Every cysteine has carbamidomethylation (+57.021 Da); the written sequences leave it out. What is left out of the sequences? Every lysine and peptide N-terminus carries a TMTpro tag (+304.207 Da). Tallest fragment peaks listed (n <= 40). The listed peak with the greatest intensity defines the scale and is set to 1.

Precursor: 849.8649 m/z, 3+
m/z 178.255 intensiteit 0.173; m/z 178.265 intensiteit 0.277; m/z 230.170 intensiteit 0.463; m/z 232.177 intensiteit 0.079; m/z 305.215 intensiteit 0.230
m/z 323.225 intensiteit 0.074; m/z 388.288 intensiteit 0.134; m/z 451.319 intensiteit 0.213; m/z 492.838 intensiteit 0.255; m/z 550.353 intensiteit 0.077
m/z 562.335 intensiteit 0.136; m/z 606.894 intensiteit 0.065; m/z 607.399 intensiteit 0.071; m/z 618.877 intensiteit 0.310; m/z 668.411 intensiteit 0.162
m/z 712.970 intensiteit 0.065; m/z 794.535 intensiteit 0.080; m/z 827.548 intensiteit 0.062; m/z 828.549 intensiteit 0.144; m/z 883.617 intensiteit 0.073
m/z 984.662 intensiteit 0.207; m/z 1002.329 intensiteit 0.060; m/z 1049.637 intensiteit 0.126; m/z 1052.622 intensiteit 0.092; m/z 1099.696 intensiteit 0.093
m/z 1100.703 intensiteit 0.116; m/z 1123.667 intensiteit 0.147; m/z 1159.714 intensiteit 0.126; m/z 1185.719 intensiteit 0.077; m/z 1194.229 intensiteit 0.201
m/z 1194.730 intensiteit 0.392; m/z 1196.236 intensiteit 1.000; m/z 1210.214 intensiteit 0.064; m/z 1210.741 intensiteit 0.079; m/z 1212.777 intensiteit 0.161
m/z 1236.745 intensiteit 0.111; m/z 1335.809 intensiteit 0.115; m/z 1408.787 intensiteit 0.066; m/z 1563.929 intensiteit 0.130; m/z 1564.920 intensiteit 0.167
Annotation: {"451.32": "y1 +K", "883.62": "y2 +K", "984.66": "y3 +T", "492.84": "y3^2+", "1099.70": "y4 +D", "550.35": "y4^2+", "1212.78": "y5 +L", "606.89": "y5^2+", "712.97": "y7^2+ +LV", "794.54": "b2 +GK", "1052.62": "b4 +EE", "1123.67": "b5 +A", "562.34": "b5^2+", "1236.75": "b6 +L", "618.88": "b6^2+", "1335.81": "b7 +V", "668.41": "b7^2+", "1563.93": "b9 +LD", "305.22": "cleaved tag", "607.40": "y5^2+ isotope", "1100.70": "y4 isotope", "1564.92": "b9 isotope"}
Candidate: GKEEALVLDTKK 99%
Modified residues: only the fixed ones
Molecular formula: C90[13C]28H203N19[15N]8O32
Precursor mass error: -2.4 ppm
Cleavages seen: 9 of 11
Protein: Protein unc-45 homolog B (Unc45b, Q8CGY6)
Protein's organism: Mus musculus
Precursor neutral mass: 2546.573 Da
Residues the ladder does not order: G1-K2

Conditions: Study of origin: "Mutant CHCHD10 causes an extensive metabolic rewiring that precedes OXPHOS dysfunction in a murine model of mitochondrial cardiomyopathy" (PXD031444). The sample derives from Mus musculus. Recorded for this sample: material: heart. Digestion: trypsin. Recorded with HCD fragmentation (instrument: Orbitrap Fusion Lumos).